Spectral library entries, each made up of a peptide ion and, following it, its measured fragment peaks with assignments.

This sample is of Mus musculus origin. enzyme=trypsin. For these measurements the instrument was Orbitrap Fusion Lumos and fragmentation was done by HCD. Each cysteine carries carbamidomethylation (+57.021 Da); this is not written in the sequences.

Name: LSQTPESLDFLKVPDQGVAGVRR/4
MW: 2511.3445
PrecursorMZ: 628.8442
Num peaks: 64
129.101 21
147.112 9
173.128 15 a2
173.493 34
175.118 9 y1
185.164 8
199.180 9
201.122 11 b2
210.024 8
216.097 15
227.101 11
240.133 15
258.144 8
261.154 12
311.171 10 b3-H2O
372.188 8
421.750 23 y8^2+
462.761 25
503.283 16
521.537 11
522.294 10
527.791 30 y10^2+
542.244 9 internal-PESLD
553.292 11
570.308 9
574.561 11
577.326 16 y11^2+
602.347 9
609.835 11
619.685 12 y17^3+
641.374 19 y12^2+
642.361 22
690.354 9
695.049 72 y19^3+
695.383 100 y19^3+ iso1
697.917 11 y13^2+
714.728 12
728.732 18 y20^3+
729.066 27 y20^3+ iso1
738.404 37
752.759 9
755.438 15
760.411 8
766.071 11
771.447 16 y14^2+
771.950 25 y14^2+ iso1
777.392 21
794.946 24
795.445 28
823.884 8
827.463 26
828.960 24 y15^2+
842.491 10 y8
885.503 8 y16^2+
924.517 9
925.513 9
929.023 25 y17^2+
959.507 11
992.488 9
993.529 24 y18^2+
1015.546 11
1042.069 24 y19^2+
1105.583 9
1110.528 8
Probability correct: 99%

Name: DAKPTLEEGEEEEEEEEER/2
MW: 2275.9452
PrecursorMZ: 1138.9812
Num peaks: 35
120.230 7
122.588 8
126.604 11
129.101 100
138.054 29
149.453 17
149.463 44
158.594 10
168.065 13
173.494 79
175.118 14 y1
178.052 34
186.042 10
192.014 12
204.085 30
210.024 30
218.318 12
274.093 14
366.137 16
441.234 19 internal-PTLE
789.696 13
949.371 13 y7
972.896 15 y16-H2O^2+
981.898 55 y16^2+
1045.944 31 y17^2+
1081.463 46 y18^2+
1130.465 42 prec-NH3^2+
1207.447 13 y9
1340.195 13
1393.513 18 y11
1522.556 19 y12
1651.582 26 y13
1652.627 14
1962.800 18 y16
1963.794 37 y16 iso1
Probability correct: 99%

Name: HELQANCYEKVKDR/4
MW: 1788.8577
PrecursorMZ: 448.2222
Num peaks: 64
120.080 31
129.101 9
133.042 8 Imm-C(cam)
136.075 18 Imm-Y
147.112 6
159.091 4
171.112 13
175.118 17 y1
178.053 10
179.048 100
201.123 7
210.024 5
225.159 9
229.092 8
234.123 4
246.181 8
249.098 4 b2-H2O
267.108 22 b2
270.181 14
278.116 41
290.146 6 y2
296.106 9
302.110 4
314.674 4
335.138 21
362.182 16 b3-H2O
376.194 7
379.195 13
380.193 19 b3
388.203 5
397.219 22
402.245 7
418.240 11 y3
429.987 5
432.245 4
439.732 25
469.732 8
483.250 40
508.251 15 b4
509.266 8
517.309 12 y4
547.273 5
549.748 9
556.784 22
557.285 23
562.268 5
565.307 5
579.289 5 b5
598.256 6
605.292 8
605.795 11
607.274 4
613.805 4
614.306 5
634.304 25
637.306 5
638.313 13
646.352 16
666.358 11
709.349 5
737.384 5
757.387 4
775.396 21
938.458 10
Probability correct: 98%

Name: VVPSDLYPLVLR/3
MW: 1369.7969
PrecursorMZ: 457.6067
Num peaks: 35
120.080 14
129.102 9
136.075 48 Imm-Y
140.660 8
141.631 8
147.113 10
149.449 11
149.459 29
149.470 22
155.838 9
160.042 13
171.149 39 a2
173.483 20
173.502 45
175.118 16 y1
199.144 11 b2
208.846 9
210.024 12
299.207 25 y5^2+
300.119 49 internal-PSD
366.875 11
385.207 18
387.273 28 y3
413.203 21 internal-PSDL
416.287 29
420.128 12
436.717 11
440.176 14
500.358 18 y4
548.275 15
574.019 14
597.409 100 y5
760.470 17 y6
988.588 13 y8
1076.635 12
Probability correct: 99%

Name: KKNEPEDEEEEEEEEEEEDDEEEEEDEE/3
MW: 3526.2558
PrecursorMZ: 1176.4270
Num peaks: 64
130.049 16 y1-H2O
148.060 46 y1
173.489 28
213.087 7
217.082 24 internal-ED-CO
227.066 14 internal-ED-H2O
227.102 6
231.097 6
241.082 62
245.077 60 internal-ED
259.093 100 y2-H2O
277.103 16 y2
338.099 10
342.131 9 internal-PED
352.116 8
356.110 33
370.125 20 internal-EEE-H2O
374.121 31 y3-H2O
388.136 17 internal-EEE
392.131 14 y3
439.147 6
467.143 8
485.154 14
499.169 8
500.287 14 b4
503.165 17 y4-H2O
517.178 7 internal-EEEE
521.176 9 y4
550.252 7 b9^2+
600.208 8
614.199 6
614.775 14 b10^2+
632.208 12 y5-H2O
650.221 8 y5
670.787 6 b11-NH3^2+
679.298 21 b11^2+
726.382 7 b6
729.239 6
735.306 6 b12-NH3^2+
743.820 23 b12^2+
761.258 6 y6-H2O
799.338 6 b13-H2O^2+
799.829 6 b13-NH3^2+
808.342 24 b13^2+
841.411 9 b7
858.281 7
872.865 21 b14^2+
876.287 6
937.388 19 b15^2+
993.412 6
1001.908 16 b16^2+
1057.912 6 b17-NH3^2+
1066.428 8 b17^2+
1066.936 14 b17^2+ iso1
1099.497 6 b9
1130.951 8 b18^2+
1245.990 6 b20^2+
1246.474 11
1310.496 7 b21^2+
1367.029 7
1375.527 10
1440.050 10
1504.575 10
1505.572 10
Probability correct: 99%